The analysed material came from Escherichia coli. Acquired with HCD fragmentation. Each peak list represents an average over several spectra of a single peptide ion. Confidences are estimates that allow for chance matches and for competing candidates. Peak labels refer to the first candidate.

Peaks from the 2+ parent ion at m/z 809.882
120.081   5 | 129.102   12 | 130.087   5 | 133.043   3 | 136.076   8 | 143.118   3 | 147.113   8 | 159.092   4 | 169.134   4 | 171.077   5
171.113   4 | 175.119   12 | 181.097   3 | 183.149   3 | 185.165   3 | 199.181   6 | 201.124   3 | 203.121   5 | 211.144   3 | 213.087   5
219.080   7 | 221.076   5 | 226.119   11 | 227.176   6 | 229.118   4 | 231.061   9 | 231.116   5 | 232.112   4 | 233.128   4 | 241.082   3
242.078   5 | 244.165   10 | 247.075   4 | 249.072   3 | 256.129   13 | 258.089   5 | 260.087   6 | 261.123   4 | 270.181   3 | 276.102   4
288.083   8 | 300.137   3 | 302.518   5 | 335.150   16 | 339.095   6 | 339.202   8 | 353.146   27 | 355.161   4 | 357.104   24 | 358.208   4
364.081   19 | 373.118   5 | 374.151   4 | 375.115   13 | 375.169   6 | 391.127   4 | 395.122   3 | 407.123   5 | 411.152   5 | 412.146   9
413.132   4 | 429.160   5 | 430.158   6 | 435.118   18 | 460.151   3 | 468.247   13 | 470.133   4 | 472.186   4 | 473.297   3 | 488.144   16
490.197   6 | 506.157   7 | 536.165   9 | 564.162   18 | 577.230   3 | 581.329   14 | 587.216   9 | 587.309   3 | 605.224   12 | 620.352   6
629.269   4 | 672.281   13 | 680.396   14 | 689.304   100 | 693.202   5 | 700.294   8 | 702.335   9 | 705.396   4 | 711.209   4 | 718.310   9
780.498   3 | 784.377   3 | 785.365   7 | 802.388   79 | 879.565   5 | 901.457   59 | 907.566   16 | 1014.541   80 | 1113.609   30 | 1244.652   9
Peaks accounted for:
175.119,y1 +R
335.150,y2 +C(+57.02)
689.304,y5 +PQE
802.388,y6 +L
901.457,y7 +V
1014.541,y8 +L
1113.609,y9 +V
1244.652,y10 +M
231.061,b2 +DD
288.083,b3 +G
375.115,b4 +S
506.157,b5 +M
605.224,b6 +V
718.310,b7 +L
672.281,y5-NH3
784.377,y6-H2O
785.365,y6-NH3
357.104,b4-H2O
488.144,b5-H2O
587.216,b6-H2O
700.294,b7-H2O
260.087,a3
577.230,a6
183.149,internal LP-CO
203.121,internal MV-CO
211.144,internal LP
219.080,internal SM
226.119,internal PQ
231.116,internal MV
258.089,internal GSM-H2O
276.102,internal GSM
339.202,internal LPQ
355.161,internal PQE
375.169,internal GSMV
391.127,internal DGSM
468.247,internal LPQE
133.043,immonium C(cam)
Matches:
1) DDGSMVLVLPQEC(+57.02)R | 99%
Mods: carbamidomethylation on C13 | Calculated monoisotopic mass: 1617.7491 Da | Share of listed intensity explained: 60% | Bond coverage: 10 of 13 | Order taken from the database: P10-E12